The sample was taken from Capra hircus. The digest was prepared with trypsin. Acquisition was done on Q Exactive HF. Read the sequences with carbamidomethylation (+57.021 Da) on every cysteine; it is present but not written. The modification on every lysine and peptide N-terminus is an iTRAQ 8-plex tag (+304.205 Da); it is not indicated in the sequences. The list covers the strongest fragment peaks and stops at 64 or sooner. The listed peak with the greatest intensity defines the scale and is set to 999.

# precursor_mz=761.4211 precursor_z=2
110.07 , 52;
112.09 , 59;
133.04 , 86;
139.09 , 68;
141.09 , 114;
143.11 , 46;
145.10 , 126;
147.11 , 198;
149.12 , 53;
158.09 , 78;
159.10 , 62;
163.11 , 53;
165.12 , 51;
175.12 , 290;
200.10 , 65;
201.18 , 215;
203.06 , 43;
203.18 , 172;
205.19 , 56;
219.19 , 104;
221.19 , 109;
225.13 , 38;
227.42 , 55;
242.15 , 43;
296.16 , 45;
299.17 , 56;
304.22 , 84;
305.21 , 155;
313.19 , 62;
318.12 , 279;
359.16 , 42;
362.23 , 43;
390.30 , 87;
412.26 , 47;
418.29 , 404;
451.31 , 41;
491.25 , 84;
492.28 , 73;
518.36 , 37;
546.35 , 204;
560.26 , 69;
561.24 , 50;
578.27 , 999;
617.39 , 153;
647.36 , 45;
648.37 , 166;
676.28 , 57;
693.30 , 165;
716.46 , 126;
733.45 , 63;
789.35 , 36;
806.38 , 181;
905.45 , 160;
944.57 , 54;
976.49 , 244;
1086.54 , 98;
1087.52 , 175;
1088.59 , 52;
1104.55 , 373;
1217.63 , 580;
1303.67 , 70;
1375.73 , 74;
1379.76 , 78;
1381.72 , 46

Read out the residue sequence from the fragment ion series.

At charge 2+, a precursor m/z of 761.4211 gives a neutral mass of 1520.828 Da.

y series | from C-terminus | start H2O + H+ (19.018):
y1 175.12: +156.10 = R
y(n) 578.27: +403.15 = a stretch of undetermined residues
y(n) 693.30: +115.03 = D
y(n) 806.38: +113.08 = L/I
y(n) 905.45: +99.07 = V
y(n) 976.49: +71.04 = A
y(n) 1104.55: +128.06 = Q
What remains between the final y ion and the whole peptide (MH+)? 417.28 = L/I with the terminal +304.21

The b ladder begins at 1.007 (a proton) and is read from the N-terminus:
b1 418.29: +417.28 = L/I with the terminal +304.21
b2 546.35: +128.06 = Q
b3 617.39: +71.04 = A
b4 716.46: +99.07 = V
b6 944.57: +228.11 = a gap that could be D + L/I, or E + V, or M + P

Putting the steps together: LQAVLD<403.15>R. This is not a full sequence. Each L may be isoleucine.

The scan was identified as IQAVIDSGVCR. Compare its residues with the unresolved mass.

- SGVC[+57.0215]: calculated 403.153, observed 403.15
The peptide's calculated mass is 1520.829 Da.

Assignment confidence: near certain
Ion assignments:
175.12: y1
578.27: y5
693.30: y6
806.38: y7
905.45: y8
976.49: y9
1104.55: y10
418.29: b1
546.35: b2
617.39: b3
716.46: b4
944.57: b6
158.09: y1-NH3
318.12: y2-NH3
560.26: y5-H2O
561.24: y5-NH3
676.28: y6-NH3
789.35: y7-NH3
1086.54: y10-H2O
1087.52: y10-NH3
390.30: a1
518.36: a2
200.10: int(QA)
299.17: int(QAV)
359.16: int(DSGV)
412.26: int(QAVI)
112.09: imm(R-NH3)
133.04: imm(C(cam))